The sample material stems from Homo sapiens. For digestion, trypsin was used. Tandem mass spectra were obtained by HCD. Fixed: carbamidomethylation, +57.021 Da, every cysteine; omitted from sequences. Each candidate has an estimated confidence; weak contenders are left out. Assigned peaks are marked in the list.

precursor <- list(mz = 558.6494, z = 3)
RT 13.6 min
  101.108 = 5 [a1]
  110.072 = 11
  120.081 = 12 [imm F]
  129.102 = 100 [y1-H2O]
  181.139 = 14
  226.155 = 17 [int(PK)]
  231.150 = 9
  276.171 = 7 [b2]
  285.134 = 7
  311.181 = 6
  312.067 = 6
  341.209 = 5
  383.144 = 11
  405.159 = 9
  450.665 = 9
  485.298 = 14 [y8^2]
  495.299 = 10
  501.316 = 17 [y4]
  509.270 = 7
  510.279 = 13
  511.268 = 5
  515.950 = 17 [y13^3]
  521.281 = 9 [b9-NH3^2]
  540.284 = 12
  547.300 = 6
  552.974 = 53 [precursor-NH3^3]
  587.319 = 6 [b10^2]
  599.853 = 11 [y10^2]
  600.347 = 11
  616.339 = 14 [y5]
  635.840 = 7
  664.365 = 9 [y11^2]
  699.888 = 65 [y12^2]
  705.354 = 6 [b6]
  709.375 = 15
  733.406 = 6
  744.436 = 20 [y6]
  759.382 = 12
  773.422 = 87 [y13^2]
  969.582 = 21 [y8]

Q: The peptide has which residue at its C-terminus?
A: Lysine, symbol K.

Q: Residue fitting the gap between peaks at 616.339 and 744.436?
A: Peak-to-peak difference 128.097; matches lysine (K), residue mass 128.095.

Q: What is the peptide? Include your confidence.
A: KFAETQPKKDTPRK - 0.99